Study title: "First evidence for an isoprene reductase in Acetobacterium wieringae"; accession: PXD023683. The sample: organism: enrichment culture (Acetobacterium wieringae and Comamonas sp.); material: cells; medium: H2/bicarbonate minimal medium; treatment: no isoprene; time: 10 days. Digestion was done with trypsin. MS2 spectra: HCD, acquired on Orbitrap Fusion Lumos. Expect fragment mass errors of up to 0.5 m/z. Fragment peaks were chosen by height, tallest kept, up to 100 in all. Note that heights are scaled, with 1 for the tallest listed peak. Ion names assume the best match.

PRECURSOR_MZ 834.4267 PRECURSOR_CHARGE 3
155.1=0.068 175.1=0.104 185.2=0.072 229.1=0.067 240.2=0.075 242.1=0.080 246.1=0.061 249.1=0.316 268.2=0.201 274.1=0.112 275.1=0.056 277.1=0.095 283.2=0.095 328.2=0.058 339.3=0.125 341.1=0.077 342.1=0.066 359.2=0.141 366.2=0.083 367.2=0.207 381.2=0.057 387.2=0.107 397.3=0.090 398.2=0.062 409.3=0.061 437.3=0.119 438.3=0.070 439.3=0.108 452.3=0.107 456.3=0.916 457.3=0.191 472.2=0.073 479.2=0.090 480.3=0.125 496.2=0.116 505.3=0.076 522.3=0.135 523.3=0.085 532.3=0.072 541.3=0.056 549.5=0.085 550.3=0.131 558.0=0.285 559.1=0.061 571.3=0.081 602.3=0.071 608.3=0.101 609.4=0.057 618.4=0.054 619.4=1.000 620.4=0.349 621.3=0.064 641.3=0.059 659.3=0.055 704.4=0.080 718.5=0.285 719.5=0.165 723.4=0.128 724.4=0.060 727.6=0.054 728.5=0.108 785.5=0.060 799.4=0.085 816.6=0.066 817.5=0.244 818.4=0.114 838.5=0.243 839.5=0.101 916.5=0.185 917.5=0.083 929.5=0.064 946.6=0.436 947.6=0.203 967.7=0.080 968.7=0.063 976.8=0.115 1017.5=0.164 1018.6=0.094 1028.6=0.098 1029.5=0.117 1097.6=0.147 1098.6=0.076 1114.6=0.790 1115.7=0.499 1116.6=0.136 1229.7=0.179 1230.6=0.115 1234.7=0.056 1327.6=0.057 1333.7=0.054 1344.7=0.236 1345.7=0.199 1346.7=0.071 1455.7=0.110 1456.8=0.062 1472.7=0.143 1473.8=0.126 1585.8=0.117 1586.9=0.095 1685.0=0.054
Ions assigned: 175.1 (y_1 +R), 246.1 (y_2 +A), 359.2 (y_3 +L), 456.3 (y_4 +P), 619.4 (y_5 +Y), 718.5 (y_6 +V), 946.6 (y_8 +NN), 1017.5 (y_9 +A), 1114.6 (y_10 +P), 558.0 (y_10++), 1229.7 (y_11 +D), 1344.7 (y_12 +D), 1472.7 (y_13 +Q), 1585.8 (y_14 +L), 1685.0 (y_15 +V), 976.8 (y_18++ +PGI), 277.1 (b_2 +LY), 479.2 (b_4 +SD), 550.3 (b_5 +A), 704.4 (b_7 +PG), 817.5 (b_8 +I), 916.5 (b_9 +V), 1029.5 (b_10 +L), 439.3 (y_4-NH3), 602.3 (y_5-NH3), 929.5 (y_8-NH3), 1097.6 (y_10-NH3), 1327.6 (y_12-NH3), 1455.7 (y_13-NH3), 967.7 (y_18-H2O++), 532.3 (b_5-H2O), 799.4 (b_8-H2O), 249.1 (a_2), 522.3 (a_5), 457.3 (y_4 M+1), 620.4 (y_5 M+1), 719.5 (y_6 M+1), 818.4 (b_8 M+1), 917.5 (b_9 M+1), 947.6 (y_8 M+1), 1018.6 (y_9 M+1), 1098.6 (y_10-NH3 M+1), 1115.7 (y_10 M+1), 1230.6 (y_11 M+1), 1345.7 (y_12 M+1), 1456.8 (y_13-NH3 M+1), 1473.8 (y_13 M+1), 1586.9 (y_14 M+1)
Likeliest peptide: LYSDAPGIVLQDDPANNVYPLAR (secure)
Mass error: -0.6 ppm
Bond coverage: 18 of 22
Observed mass: 2500.258 Da